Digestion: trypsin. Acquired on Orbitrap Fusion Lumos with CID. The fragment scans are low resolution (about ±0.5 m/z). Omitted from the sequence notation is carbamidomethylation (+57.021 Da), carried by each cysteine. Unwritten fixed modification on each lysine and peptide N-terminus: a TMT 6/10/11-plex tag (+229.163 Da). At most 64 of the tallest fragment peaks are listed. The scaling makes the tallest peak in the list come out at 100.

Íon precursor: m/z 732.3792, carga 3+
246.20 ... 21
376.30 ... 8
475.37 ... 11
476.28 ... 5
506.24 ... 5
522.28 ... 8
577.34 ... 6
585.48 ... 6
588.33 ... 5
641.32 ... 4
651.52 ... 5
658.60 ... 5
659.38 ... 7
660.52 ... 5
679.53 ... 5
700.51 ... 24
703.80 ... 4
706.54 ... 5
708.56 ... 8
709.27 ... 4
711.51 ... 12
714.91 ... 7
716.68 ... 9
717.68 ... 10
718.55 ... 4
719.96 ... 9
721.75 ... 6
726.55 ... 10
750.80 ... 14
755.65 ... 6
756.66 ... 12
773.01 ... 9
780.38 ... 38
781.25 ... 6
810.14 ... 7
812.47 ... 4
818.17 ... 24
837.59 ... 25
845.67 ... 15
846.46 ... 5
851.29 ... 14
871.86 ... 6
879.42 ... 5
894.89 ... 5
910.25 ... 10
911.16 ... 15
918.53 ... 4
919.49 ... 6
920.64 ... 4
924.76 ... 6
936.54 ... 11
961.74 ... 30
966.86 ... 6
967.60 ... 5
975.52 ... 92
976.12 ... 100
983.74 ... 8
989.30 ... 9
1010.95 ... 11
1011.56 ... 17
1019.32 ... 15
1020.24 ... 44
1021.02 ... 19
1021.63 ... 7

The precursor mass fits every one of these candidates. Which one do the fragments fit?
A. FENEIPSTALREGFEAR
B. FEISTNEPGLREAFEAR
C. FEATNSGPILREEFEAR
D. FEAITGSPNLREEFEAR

Choice C, FEATNSGPILREEFEAR. The matched b and y ions number 10 for A, 10 for B, 18 for C and 16 for D.

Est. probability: 99%
Peak identities: {"y2": 246.20, "b2": 506.24, "y4": 522.28, "b3": 577.34, "y5": 651.52, "b11^2": 708.56, "parent-H2O^3": 726.55, "b12^2": 773.01, "y6": 780.38, "y6+i": 781.25, "y14^2": 810.14, "b13^2": 837.59, "y15^2": 845.67, "b6": 879.42, "y16^2": 910.25, "b14^2": 911.16, "y7 or b7": 936.54, "b15^2": 975.52, "b16^2": 1010.95}